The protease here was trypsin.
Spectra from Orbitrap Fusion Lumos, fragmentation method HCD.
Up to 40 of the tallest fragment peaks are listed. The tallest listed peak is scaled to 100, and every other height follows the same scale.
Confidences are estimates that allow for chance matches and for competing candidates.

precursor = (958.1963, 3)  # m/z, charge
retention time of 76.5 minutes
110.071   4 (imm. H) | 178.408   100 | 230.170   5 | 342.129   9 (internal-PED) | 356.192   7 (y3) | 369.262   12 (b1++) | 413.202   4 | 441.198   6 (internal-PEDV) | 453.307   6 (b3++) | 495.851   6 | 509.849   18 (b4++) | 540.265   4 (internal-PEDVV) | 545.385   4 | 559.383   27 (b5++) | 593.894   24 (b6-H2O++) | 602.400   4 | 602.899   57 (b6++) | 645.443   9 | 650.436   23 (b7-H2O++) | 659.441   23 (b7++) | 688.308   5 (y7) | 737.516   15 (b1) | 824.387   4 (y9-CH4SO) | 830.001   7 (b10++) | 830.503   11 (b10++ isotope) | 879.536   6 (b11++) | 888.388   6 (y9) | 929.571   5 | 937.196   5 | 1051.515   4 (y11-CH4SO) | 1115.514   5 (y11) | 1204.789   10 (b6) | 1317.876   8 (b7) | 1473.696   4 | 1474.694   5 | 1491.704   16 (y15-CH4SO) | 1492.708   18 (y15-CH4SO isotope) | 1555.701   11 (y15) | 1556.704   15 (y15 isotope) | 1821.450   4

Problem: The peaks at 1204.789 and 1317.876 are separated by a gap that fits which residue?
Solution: A gap of 113.087 fits leucine or isoleucine (L/I), residue mass 113.084.

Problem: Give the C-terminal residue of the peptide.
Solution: V (valine).

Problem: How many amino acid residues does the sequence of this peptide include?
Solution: 22 amino acid residues.

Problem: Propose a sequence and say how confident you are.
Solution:
- (+304.21)-K(+304.21)PALVSIPEDVVQAEAGGM(+15.99)HTV (confidence 99%)

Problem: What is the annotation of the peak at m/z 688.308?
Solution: The peak at m/z 688.308 is the ion y7, which here means the last 7 residues (AGGMHTV), charge 1+.